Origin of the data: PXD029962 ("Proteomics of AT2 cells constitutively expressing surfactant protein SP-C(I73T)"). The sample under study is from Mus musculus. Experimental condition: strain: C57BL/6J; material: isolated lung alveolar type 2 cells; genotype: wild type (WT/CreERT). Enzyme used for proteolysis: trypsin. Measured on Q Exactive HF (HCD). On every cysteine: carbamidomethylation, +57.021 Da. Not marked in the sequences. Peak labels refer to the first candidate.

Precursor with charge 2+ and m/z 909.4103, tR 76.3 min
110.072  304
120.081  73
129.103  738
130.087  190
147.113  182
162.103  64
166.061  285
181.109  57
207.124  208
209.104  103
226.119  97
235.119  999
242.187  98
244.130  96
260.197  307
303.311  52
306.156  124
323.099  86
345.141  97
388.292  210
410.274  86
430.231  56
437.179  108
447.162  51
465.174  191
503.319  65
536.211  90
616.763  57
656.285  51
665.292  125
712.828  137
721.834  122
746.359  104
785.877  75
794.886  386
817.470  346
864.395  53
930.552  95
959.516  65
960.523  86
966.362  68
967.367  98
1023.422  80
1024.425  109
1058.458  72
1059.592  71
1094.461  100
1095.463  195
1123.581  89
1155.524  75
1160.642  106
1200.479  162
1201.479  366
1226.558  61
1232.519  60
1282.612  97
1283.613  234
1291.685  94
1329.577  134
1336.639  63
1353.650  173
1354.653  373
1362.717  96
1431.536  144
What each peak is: 147.113 [y1 +K], 260.197 [y2 +L], 388.292 [y3 +K], 959.516 [y8], 1282.612 [y10 +CY], 1353.650 [y11 +A], 465.174 [b4], 536.211 [b5 +A], 129.103 [y1-H2O], 130.087 [y1-NH3], 242.187 [y2-H2O], 785.877 [y13-NH3++], 447.162 [b4-H2O], 437.179 [a4], 306.156 [internal PHA], 110.072 [imm H], 120.081 [imm F]
Best hit: DDPHACYSTVFDKLK + a sodium ion in place of a proton (+21.982 Da) (site open)
Confidence: tentative, 40%
Observed mass: 1816.806 Da